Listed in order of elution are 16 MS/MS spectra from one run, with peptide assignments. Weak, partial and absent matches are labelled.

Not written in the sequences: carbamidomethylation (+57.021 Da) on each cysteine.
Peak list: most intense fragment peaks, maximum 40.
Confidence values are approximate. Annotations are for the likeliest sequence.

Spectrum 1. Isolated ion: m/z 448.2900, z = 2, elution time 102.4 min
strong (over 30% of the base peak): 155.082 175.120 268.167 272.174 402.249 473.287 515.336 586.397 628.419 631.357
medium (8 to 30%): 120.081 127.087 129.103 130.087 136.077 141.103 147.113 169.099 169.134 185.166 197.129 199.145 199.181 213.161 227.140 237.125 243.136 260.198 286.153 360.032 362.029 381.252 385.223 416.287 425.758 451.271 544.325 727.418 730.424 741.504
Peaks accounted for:
y1 +K	147.113
y2 +L	260.198
y4 +GV	416.287
y1-H2O	129.103
y1-NH3	130.087
Best candidate: HLKTGVLK, probability 0.25; else AIPVGLLGR, probability 0.05
Different peptides fit this precursor.

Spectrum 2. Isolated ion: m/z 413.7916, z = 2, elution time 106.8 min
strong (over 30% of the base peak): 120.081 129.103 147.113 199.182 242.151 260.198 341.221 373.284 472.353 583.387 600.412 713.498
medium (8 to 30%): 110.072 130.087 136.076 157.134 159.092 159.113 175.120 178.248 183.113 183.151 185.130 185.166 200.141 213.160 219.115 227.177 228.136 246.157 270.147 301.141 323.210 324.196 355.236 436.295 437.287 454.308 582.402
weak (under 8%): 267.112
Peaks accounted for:
y1 +K	147.113
y2 +L	260.198
y3 +L	373.284
y4 +V	472.353
y5 +Q	600.412
y6 +L	713.498
b2 +IL	227.177
b3 +Q	355.236
b4 +V	454.308
y1-H2O	129.103
y1-NH3	130.087
y5-NH3	583.387
b4-H2O	436.295
a2	199.182
VL-CO internal	185.166
QV-CO internal	200.141
VL internal	213.160
QV internal	228.136
LQ internal	242.151
LQV internal	341.221
Best candidate: ILQVLLK, probability 0.98
Modifications: none | Source protein: Guanyl-specific ribonuclease pgl-3 (pgl-3, G5EBV6)

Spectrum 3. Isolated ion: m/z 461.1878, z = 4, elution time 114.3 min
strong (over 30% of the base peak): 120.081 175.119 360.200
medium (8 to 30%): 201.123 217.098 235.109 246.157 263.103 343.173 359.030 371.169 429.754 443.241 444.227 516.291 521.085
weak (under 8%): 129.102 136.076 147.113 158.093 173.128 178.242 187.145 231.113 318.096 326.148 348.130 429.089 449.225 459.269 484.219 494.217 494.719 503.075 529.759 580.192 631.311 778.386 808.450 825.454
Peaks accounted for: no ion series assigned
Best candidate: none found

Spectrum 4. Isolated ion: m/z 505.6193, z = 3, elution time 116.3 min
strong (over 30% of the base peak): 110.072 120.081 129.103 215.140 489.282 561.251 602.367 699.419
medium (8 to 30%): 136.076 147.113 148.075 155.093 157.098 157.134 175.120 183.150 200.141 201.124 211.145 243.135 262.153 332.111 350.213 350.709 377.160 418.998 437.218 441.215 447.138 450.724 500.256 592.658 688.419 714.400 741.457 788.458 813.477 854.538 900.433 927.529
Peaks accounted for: no ion series assigned
Best candidate: no reliable match

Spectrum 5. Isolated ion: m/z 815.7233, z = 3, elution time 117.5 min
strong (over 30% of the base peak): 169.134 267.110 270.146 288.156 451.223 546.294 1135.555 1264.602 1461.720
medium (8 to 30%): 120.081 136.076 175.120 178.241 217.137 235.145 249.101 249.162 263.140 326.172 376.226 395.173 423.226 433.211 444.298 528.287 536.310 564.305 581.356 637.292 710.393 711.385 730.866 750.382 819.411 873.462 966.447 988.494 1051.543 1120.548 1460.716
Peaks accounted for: no ion series assigned
Best candidate: unassigned

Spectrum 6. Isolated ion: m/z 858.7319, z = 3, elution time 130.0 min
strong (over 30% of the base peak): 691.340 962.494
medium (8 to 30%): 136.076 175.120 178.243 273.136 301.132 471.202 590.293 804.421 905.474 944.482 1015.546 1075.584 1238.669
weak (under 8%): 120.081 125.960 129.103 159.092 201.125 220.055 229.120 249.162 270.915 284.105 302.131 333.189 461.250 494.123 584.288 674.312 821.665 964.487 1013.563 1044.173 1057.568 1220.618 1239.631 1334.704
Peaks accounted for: no ion series assigned
Best candidate: unknown

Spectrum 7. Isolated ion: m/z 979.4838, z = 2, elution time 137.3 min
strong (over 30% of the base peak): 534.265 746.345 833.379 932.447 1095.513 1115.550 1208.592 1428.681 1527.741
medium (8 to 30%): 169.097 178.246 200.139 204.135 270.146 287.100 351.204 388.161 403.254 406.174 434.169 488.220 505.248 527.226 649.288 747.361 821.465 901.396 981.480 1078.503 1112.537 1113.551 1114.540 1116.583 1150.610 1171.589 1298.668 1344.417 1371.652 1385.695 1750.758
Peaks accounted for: no ion series assigned
Best candidate: no confident match

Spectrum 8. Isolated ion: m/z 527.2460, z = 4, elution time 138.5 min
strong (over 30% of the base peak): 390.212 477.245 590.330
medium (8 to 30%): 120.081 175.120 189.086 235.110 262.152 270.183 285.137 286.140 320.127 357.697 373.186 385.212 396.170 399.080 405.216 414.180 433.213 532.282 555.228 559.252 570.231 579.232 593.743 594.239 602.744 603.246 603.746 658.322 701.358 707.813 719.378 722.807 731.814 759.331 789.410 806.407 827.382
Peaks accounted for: no ion series assigned
Best candidate: no confident match

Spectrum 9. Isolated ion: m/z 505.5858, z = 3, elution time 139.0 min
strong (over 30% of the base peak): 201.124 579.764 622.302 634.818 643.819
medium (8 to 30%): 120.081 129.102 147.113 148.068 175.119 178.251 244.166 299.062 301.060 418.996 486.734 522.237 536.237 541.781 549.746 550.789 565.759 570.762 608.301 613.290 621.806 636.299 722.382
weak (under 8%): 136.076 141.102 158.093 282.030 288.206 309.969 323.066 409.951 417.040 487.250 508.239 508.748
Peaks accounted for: no ion series assigned
Best candidate: unidentified

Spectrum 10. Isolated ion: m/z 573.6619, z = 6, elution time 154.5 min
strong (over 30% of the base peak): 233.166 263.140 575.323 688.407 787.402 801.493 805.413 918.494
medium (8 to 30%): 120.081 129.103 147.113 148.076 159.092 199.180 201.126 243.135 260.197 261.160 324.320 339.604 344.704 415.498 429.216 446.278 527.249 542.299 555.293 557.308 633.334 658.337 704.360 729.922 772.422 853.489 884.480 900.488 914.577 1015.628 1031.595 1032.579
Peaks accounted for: no ion series assigned
Best candidate: unknown

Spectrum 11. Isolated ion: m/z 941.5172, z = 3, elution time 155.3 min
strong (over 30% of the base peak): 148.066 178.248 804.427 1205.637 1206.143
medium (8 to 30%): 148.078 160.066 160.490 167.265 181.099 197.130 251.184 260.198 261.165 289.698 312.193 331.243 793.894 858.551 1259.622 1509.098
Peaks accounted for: no ion series assigned
Best candidate: not identified

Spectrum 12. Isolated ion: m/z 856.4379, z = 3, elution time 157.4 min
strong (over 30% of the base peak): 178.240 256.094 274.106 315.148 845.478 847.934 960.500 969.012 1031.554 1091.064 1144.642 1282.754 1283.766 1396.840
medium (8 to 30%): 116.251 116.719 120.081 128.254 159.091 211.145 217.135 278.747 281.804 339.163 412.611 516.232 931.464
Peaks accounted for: no ion series assigned
Best candidate: unidentified

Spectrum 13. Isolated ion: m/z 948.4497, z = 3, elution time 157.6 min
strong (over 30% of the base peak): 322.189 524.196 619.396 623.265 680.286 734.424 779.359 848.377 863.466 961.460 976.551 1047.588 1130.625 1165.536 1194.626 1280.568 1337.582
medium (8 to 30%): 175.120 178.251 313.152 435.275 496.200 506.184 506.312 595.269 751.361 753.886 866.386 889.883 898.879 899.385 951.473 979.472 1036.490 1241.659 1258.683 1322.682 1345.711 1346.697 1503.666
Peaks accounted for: no ion series assigned
Best candidate: no reliable match

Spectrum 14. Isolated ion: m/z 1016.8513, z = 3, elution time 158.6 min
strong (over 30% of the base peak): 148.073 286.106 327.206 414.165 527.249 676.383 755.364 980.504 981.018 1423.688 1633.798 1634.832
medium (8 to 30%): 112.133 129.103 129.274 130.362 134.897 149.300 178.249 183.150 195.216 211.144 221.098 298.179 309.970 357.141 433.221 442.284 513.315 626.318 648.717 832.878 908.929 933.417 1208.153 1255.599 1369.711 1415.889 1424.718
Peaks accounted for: no ion series assigned
Best candidate: no confident match

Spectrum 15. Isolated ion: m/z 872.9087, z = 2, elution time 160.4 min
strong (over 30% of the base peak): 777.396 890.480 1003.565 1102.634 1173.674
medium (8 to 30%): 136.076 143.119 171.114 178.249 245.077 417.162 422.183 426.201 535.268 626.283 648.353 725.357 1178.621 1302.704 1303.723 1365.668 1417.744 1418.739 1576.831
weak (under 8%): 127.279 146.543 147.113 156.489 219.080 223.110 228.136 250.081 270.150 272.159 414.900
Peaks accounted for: no ion series assigned
Best candidate: unknown
A peptide near this m/z would explain some peaks: GLGTDEAVLIEILCSR (2+, m/z 873.46): b2 171.114, b3 228.136, y3 422.183, y4 535.268, y5 648.353, y6 777.396, y7 890.480, y8 1003.565, y9 1102.634, y11 1302.704, y12 1417.744

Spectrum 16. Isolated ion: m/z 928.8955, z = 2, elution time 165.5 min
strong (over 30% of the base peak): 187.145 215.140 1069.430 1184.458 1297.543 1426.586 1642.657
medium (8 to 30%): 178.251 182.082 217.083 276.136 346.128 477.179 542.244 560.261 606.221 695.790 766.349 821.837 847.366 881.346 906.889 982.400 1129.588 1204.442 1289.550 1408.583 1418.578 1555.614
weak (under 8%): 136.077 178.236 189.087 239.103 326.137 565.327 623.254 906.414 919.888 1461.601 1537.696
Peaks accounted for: no ion series assigned
Best candidate: unknown

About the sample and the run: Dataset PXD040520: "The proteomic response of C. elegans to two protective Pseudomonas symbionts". Sample source (organism): Caenorhabditis elegans. The study asks how two protective Pseudomonas isolates from the natural C. elegans microbiota change the host proteome. Wild-type worms were raised on peptone-free medium plates with lawns of P. lurida MYb11, P. fluorescens MYb115 or the control E. coli OP50, and were harvested as young adults, with four biological replicates per diet. About 1,500 worms per replicate were lysed with SDS/guanidinium buffer, sonicated with glass beads, reduced, alkylated and digested by SP3. Label-free DDA HCD nanoLC-MS/MS used a 2 h gradient on a 50 cm C18 column with an Orbitrap Fusion Lumos. Sample details: material: whole body; genotype: wild type; treatment: Pseudomonas lurida MYb11; time: 12 h post L4 (young adult); medium: peptone-free medium plates. Proteins were subjected to digestion with trypsin. Setup: Orbitrap Fusion Lumos, HCD.